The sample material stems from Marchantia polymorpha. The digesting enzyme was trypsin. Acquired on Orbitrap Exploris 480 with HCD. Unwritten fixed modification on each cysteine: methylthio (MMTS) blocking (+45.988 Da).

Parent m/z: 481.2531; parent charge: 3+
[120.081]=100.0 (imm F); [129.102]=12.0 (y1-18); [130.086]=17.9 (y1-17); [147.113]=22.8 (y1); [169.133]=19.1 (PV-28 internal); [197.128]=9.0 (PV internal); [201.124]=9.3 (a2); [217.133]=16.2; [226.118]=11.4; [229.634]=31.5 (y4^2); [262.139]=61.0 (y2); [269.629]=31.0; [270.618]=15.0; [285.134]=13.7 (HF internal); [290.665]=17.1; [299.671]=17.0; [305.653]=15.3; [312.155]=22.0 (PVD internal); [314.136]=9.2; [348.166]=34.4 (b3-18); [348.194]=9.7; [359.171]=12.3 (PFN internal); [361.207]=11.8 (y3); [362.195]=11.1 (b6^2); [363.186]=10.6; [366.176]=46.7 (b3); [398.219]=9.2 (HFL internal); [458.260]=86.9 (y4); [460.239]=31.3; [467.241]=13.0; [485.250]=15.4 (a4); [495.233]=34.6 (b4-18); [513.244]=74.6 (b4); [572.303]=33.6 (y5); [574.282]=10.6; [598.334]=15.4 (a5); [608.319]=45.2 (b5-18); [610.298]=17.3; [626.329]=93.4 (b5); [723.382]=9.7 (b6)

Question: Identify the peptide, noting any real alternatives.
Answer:
#1 EVHFLPFNPVDK, very strong, 99%